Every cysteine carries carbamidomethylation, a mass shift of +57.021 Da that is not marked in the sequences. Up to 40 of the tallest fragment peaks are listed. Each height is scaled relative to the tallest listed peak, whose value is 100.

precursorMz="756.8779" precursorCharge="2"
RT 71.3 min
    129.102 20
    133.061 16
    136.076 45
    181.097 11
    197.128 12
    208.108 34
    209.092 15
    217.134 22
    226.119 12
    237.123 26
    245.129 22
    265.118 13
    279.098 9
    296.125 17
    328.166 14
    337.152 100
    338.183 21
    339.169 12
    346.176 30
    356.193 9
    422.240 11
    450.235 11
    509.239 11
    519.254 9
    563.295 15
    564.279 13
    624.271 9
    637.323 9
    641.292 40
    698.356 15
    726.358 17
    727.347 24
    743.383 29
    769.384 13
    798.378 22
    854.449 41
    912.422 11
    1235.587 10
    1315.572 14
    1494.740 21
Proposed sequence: QPQLNYKPFTYN
Confidence in the match: 0.90
PTMs: none
Calculated monoisotopic mass: 1511.7409 Da
Error: +0.2 ppm
Intensity explained: 73%
Cleavages seen: 5 of 11
Precursor neutral mass: 1511.741 Da
What each peak is:
    129.102 20 [unknown]
    133.061 16 [y1]
    136.076 45 [immonium Y]
    181.097 11 [unknown]
    197.128 12 [unknown]
    208.108 34 [b2-H2O]
    209.092 15 [b2-NH3]
    217.134 22 [int PF-CO]
    226.119 12 [b2]
    237.123 26 [int TY-CO]
    245.129 22 [int PF]
    265.118 13 [int TY]
    279.098 9 [y2-NH3]
    296.125 17 [y2]
    328.166 14 [int PFT-H2O]
    337.152 100 [b3-NH3]
    338.183 21 [unknown]
    339.169 12 [unknown]
    346.176 30 [int PFT]
    356.193 9 [int QLN]
    422.240 11 [unknown]
    450.235 11 [b4-NH3]
    509.239 11 [int PFTY]
    519.254 9 [int QLNY]
    563.295 15 [b5-H2O]
    564.279 13 [b5-NH3]
    624.271 9 [y5-NH3]
    637.323 9 [unknown]
    641.292 40 [y5]
    698.356 15 [unknown]
    726.358 17 [b6-H2O]
    727.347 24 [b6-NH3]
    743.383 29 [unknown]
    769.384 13 [y6]
    798.378 22 [unknown]
    854.449 41 [b7-H2O]
    912.422 11 [unknown]
    1235.587 10 [unknown]
    1315.572 14 [unknown]
    1494.740 21 [unknown]

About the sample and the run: Digest: trypsin. Data were collected on Orbitrap Fusion Lumos.